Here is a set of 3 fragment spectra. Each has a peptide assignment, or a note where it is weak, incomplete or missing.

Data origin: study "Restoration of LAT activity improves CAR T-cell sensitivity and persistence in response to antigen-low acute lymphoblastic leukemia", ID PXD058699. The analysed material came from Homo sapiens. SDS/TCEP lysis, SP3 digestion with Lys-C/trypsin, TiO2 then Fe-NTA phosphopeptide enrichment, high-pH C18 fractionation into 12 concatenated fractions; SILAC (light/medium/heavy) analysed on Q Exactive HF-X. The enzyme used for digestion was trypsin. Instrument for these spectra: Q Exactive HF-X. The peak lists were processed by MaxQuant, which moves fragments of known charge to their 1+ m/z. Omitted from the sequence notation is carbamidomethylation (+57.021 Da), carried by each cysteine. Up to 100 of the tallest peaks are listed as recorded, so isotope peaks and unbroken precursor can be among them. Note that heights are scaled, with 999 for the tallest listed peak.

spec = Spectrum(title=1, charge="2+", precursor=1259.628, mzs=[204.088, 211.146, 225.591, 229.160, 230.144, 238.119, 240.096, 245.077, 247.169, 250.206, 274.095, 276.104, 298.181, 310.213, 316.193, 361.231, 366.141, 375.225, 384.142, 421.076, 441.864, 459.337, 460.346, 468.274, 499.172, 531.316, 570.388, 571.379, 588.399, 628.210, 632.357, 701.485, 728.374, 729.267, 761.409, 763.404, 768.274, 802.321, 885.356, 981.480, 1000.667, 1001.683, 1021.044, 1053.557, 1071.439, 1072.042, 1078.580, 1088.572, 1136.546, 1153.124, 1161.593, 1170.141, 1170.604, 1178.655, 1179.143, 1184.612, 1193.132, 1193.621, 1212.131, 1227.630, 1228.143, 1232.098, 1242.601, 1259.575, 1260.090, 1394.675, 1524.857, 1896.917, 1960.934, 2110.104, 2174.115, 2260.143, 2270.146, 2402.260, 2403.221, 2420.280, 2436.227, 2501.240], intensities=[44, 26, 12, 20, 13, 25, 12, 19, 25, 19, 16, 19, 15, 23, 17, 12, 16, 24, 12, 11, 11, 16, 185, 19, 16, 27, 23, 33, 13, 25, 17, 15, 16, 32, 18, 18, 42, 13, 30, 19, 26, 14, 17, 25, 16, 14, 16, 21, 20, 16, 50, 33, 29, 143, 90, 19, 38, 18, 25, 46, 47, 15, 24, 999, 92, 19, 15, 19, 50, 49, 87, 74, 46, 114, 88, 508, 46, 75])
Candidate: NK(+4)S(ph)TSSAM(ox)SGSHQDLSVIQPIVK(+4) [0.30]; else NK(+4)ST(ph)SSAM(ox)SGSHQDLSVIQPIVK(+4) [0.15]; else NK(+4)STSSAM(ox)S(ph)GSHQDLSVIQPIVK(+4) [0.15]; else NK(+4)STS(ph)SAM(ox)SGSHQDLSVIQPIVK(+4) [0.15]; else none of these [0.25]
Peak identities (first sequence): y4+ (460.346); y21-H3PO4+ (2174.115); b19-H3PO4+ (1960.934); p-CH4SO++ (1227.630); b22-H3PO4+ (2270.146); y5-NH3+ (571.379); y9+ (1000.667); b2+ (247.169); internal PIV (310.213); y21++ (1136.546); b2-H2O+ (229.160); y2+ (250.206); b3-H3PO4+ (316.193); y6+ (701.485); y14+ (1524.857); b2-NH3+ (230.144); y5+ (588.399)

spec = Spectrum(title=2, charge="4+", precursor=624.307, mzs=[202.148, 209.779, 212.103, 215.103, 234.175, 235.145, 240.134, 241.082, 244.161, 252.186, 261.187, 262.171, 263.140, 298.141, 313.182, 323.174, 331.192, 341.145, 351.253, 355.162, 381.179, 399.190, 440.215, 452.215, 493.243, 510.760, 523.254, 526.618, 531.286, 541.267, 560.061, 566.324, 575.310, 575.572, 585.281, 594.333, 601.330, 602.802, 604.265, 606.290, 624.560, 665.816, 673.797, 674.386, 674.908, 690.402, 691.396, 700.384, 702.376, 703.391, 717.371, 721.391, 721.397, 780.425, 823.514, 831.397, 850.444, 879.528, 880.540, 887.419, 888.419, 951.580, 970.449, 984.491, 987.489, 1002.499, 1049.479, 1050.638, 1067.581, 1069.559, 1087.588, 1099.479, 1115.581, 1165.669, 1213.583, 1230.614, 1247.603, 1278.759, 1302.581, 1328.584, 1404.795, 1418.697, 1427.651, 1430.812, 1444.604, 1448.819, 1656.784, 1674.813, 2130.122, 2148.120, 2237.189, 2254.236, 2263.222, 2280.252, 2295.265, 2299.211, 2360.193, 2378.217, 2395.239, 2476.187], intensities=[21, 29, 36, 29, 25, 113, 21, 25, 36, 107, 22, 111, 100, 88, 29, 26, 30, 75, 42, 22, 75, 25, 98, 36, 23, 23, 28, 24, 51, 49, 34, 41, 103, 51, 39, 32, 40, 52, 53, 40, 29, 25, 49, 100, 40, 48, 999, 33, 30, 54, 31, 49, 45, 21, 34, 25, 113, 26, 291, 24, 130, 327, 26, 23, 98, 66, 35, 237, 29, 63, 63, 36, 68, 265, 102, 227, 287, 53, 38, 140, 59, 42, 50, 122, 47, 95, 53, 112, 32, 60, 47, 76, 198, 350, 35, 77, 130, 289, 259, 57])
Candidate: K(+4)ES(ph)K(+4)EEETS(ph)IDVAGK(+4)PNEVTK(+4) [0.90]; else K(+4)ES(ph)K(+4)EEET(ph)SIDVAGK(+4)PNEVTK(+4) [0.05]
Elemental formula: C97H150[2H]16N26O45P2 | Protein match: Monocarboxylate transporter 1 (SLC16A1, P53985)
Peak identities (first sequence): y6+ (691.396); y9+ (951.580); y8+ (880.540); p++ (1247.603); y11+ (1165.669); y10+ (1050.638); b7-H3PO4+ (850.444); b2+ (262.171); y2+ (252.186); y13-H3PO4++ (674.386); internal PNEV (440.215); y14-H3PO4+ (1448.819); internal PNE (341.145); y12+ (1278.759); internal PNEVT (541.267); b11-H3PO4++ (673.797); b11+ (1444.604); b6-H3PO4+ (721.397); y3+ (351.253); b2-H2O+ (244.161); b8+ (1049.479); y7+ (823.514); y5+ (594.333); b3-H3PO4+ (331.192); a2+ (234.175); internal AGK(+4) (261.187)

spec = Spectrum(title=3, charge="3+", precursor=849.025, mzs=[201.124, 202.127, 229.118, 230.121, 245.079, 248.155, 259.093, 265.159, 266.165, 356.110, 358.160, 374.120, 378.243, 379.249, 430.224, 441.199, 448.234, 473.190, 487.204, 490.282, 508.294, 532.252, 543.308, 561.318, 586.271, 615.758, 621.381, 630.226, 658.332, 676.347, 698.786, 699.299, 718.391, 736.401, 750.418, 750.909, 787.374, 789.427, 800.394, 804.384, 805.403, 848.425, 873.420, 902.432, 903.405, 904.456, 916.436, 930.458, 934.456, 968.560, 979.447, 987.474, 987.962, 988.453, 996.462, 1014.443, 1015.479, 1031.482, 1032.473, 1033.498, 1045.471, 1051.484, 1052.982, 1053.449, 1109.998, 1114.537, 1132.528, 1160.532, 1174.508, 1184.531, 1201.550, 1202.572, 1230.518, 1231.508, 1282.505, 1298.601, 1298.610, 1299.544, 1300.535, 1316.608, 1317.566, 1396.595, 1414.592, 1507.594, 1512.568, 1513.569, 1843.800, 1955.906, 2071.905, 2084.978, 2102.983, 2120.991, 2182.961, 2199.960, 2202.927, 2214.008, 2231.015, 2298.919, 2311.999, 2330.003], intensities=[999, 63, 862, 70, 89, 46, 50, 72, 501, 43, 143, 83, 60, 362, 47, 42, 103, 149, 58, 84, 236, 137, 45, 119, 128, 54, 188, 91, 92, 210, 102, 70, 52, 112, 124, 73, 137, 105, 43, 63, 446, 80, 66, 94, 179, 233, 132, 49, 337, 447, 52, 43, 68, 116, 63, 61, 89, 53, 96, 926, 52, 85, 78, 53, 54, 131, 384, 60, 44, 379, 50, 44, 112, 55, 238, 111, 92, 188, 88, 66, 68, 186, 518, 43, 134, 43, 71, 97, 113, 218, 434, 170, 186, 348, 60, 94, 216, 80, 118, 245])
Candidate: VEEDLK(+4)ADEPSS(ph)EES(ph)DLEIDK(+4) [0.95]
Elemental formula: C98H151[2H]8N23O51P2
Peak identities: a2+ (201.124); b9+ (1033.498); b2+ (229.118); y12-H3PO4+ (1414.592); y2+ (266.165); y3+ (379.249); y8-H3PO4+ (934.456); y4+ (508.294); b8+ (904.456); y5+ (621.381); y7+ (903.405); b4+ (473.190); b3+ (358.160); y9-H3PO4++ (532.252); y12+ (1512.568); b5+ (586.271); y10-H3PO4+ (1230.518); y6+ (736.401); b7+ (789.427); internal K(+4)ADE (448.234); b9-H2O+ (1015.479); internal ED (245.079); y4-H2O+ (490.282); internal EED (374.120); y19-H2O+ (2298.919); b2+ isotope (230.121); y17-H3PO4++ (987.962); a2+ isotope (202.127); y8-H2O+ (1014.443); internal EEDL (487.204); y10-H3PO4++ (615.758); y19-H3PO4++ (1109.998); y18-H3PO4++ (1045.471); b6+ (718.391); internal EE (259.093); y2-H2O+ (248.155); y20-H3PO4++ (1174.508); y12+ isotope (1513.569); internal EED-H2O (356.110)